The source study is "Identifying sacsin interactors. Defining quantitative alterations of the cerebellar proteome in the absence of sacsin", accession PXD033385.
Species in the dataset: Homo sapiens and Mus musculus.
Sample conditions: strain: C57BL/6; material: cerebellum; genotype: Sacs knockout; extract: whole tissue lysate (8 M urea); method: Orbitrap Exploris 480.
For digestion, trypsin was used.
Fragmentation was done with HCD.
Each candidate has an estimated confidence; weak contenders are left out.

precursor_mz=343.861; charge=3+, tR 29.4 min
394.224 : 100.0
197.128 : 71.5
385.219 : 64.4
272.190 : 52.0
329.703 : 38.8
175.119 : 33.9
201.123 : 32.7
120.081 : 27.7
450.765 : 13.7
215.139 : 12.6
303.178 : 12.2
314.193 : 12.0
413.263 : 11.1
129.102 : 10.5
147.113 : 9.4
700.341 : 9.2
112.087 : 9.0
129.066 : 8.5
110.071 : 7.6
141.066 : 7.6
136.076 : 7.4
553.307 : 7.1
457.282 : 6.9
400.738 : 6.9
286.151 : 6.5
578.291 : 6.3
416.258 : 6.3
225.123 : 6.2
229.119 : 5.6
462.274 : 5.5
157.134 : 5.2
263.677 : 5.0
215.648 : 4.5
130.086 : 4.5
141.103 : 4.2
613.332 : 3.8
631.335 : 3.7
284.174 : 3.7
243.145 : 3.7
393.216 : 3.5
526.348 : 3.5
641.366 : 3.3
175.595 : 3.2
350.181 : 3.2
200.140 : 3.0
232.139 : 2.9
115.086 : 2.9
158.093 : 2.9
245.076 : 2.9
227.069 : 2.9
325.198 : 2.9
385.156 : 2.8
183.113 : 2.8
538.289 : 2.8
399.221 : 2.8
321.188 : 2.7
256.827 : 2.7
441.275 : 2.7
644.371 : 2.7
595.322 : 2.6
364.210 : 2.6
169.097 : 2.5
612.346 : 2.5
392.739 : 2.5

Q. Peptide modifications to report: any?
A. The answer is no.

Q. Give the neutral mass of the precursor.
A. The neutral mass is 1028.561 Da, from (m/z − 1.00728) × 3.

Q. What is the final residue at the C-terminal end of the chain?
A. Arginine [R].

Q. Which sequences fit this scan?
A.
* ELEDLVRR, very high

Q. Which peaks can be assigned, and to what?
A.
112.087	imm R-NH3
158.093	y1-NH3
175.119	y1
201.123	int. DL-CO
215.139	a2
215.648	y3 2+
225.123	b2-H2O
229.119	int. DL
245.076	int. ED
263.677	y4-NH3 2+
272.190	y4 2+
314.193	y2-NH3
321.188	y5-NH3 2+
329.703	y5 2+
385.219	y6-H2O 2+
394.224	y6 2+
413.263	y3-NH3
450.765	y7 2+
526.348	y4-NH3
641.366	y5-NH3